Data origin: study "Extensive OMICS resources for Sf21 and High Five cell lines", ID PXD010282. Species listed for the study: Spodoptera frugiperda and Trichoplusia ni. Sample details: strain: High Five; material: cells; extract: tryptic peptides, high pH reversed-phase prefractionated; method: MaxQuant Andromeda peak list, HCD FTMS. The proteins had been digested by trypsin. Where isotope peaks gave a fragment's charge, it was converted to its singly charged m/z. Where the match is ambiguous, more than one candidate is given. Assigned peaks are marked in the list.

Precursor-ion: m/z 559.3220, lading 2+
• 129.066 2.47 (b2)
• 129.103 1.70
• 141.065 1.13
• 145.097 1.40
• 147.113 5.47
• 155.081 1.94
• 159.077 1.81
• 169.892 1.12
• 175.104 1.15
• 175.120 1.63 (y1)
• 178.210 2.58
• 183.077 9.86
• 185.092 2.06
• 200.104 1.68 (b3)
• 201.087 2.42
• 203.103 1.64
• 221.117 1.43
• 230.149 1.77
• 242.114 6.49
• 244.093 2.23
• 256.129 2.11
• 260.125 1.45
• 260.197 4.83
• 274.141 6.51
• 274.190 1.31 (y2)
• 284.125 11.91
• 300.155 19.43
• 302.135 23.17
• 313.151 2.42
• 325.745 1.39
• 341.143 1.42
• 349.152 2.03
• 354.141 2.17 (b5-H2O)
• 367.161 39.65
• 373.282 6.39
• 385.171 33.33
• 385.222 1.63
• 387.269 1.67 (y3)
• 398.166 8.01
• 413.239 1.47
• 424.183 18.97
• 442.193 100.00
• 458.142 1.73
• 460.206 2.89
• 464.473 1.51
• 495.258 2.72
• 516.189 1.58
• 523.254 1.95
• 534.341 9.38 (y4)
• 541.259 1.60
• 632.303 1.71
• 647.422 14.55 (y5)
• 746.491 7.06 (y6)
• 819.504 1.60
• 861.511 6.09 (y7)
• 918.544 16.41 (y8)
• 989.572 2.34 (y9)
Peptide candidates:
#1 AGAGDVLFLVR: 99%
Modifications: none; Mass error: +0.3 ppm; Share of listed intensity explained: 16%; Backbone bonds with an ion: 9 of 10; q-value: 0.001; Source protein: Protein tramtrack, beta isoform-like isoform X1 (LOC113508048, A0A7E5X351); Organism: Trichoplusia ni; Measured neutral mass: 1116.629 Da